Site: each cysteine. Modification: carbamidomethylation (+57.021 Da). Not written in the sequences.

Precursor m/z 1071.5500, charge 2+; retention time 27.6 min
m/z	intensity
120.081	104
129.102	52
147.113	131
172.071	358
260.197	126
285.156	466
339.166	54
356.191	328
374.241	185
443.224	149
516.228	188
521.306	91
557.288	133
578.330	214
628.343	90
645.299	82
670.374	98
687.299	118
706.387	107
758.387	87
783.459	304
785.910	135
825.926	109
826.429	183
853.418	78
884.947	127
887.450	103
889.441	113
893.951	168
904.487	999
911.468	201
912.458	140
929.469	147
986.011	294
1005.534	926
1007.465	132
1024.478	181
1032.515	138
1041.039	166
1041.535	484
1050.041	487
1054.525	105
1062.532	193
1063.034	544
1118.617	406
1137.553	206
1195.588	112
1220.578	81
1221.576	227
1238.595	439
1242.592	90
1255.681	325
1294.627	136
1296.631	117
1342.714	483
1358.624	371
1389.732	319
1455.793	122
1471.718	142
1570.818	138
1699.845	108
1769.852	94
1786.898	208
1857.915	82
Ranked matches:
1. (carb)-QLASEDISHITPTQGFNIK (confident)
PTMs: carbamylation on the N-terminus; Elemental formula: C93H148N26O32; Intensity explained: 65%; Bonds covered: 17 of 18; Protein: ADP-ribosylation factor-like protein 3 (ARL3, P36405); Protein positions: 36-54; Protein's organism: Homo sapiens; Measured neutral mass: 2141.085 Da
Peaks accounted for: y1 147.11 | y2 260.20 | y3 374.24 | y4 521.31 | y5 578.33 | y6 706.39 | y8 904.49 | y9 1005.53 | y10 1118.62 | y11 1255.68 | y11²⁺ 628.34 | y12 1342.71 | y13 1455.79 | y14 1570.82 | y14²⁺ 785.91 | y16 1786.90 | y16²⁺ 893.95 | y17²⁺ 929.47 | y18²⁺ 986.01 | b1 172.07 | b2 285.16 | b3 356.19 | b4 443.22 | b6 687.30 | b9 1024.48 | b10 1137.55 | b11 1238.60 | y1-H2O 129.10 | y16-H2O²⁺ 884.95 | b3-NH3 339.17 | b11-H2O 1220.58 | b11-NH3 1221.58 | parent-H2O²⁺ 1062.53 | parent-NH3²⁺ 1063.03 | internal PTQGFN 645.30 | imm(F) 120.08

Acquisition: Species: Homo sapiens. Conditions of this sample: run type: fraction series; strain: HEK293; material: cells; fraction: 07. Proteins were proteolysed with trypsin. Tandem mass spectra were obtained by HCD.